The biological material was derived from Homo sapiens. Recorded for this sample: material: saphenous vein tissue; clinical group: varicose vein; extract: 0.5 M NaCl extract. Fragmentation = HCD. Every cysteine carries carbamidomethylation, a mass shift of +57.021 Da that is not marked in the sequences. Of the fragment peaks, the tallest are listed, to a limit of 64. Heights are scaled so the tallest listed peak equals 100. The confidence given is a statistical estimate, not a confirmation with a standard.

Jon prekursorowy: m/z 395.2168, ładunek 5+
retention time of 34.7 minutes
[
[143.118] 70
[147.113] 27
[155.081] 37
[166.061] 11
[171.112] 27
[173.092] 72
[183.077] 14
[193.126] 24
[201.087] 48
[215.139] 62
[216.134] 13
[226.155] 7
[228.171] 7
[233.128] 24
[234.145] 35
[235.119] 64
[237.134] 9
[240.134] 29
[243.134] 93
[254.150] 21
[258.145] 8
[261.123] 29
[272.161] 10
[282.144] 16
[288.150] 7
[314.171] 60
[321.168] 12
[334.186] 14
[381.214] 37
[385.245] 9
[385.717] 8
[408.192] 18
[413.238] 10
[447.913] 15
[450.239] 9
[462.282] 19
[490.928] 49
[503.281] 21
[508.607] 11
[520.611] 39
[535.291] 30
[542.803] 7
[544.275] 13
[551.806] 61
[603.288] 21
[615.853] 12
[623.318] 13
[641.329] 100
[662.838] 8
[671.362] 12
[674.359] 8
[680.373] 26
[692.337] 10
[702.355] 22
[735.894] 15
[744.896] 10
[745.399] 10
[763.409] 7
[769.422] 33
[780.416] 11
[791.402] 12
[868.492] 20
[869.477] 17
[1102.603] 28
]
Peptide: LEAVAEEKPHVKPYFSK [99%]
Calculated mass: 1971.0466 Da; Mass error: +0.5 ppm; Share of listed intensity explained: 78%
Matched peaks: 143.118: int AV-CO, 147.113: y1, 171.112: int AV, 173.092: int EA-CO, 183.077: int EA-H2O, 201.087: int EA, 215.139: a2, 216.134: y2-H2O, 226.155: int KP, 228.171: int VK, 233.128: int PY-CO, 234.145: y2, 235.119: int PH, 237.134: int HV, 240.134: int EK-H2O, 243.134: b2, 258.145: int EK, 261.123: int PY, 314.171: b3, 321.168: y5(2+), 334.186: int PHV, 381.214: y3, 385.245: a4, 408.192: int PYF, 413.238: b4, 462.282: int KPHV, 503.281: y8(2+), 520.611: y13(3+), 542.803: y9-H2O(2+), 544.275: y4, 551.806: y9(2+), 615.853: y10(2+), 623.318: y5-H2O, 641.329: y5, 671.362: y11-H2O(2+), 680.373: y11(2+), 735.894: y12-H2O(2+), 744.896: y12(2+), 745.399: y12(2+) isotope, 769.422: y6, 780.416: y13(2+), 868.492: y7, 1102.603: y9